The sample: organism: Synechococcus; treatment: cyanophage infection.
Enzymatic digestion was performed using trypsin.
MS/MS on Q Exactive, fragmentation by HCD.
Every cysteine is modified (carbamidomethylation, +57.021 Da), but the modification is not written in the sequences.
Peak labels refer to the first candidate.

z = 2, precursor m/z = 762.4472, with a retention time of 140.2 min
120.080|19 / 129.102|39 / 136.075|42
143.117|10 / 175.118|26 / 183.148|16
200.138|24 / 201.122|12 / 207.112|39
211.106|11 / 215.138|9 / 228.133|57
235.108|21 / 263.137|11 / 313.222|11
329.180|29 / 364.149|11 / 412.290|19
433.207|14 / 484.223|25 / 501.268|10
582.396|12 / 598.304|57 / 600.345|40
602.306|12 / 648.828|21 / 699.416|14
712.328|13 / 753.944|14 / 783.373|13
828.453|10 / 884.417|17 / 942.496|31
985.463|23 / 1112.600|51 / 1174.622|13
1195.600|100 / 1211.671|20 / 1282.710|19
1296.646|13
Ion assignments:
y1+ 175.118
y6+ 600.345
y7+ 699.416
y8+ 828.453
y9+ 942.496
y11+ 1112.600
y12+ 1211.671
y13+ 1282.710
b3+ 313.222
b4+ 412.290
b6+ 582.396
internal-AVG 228.133
internal-SGLA 329.180
What it could be:
  KLAVGINEVPSGLAR (very strong)
Modified residues: none; Elemental formula: C67H118N20O20; Theoretical neutral mass: 1522.8831 Da; Precursor error: -2.2 ppm; Matched intensity: 36%; Backbone bonds with an ion: 8 of 14; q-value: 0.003; Termini: one end was not made by the enzyme; Residues whose order the peaks leave open: K1-L2, G5-I6, P10-A14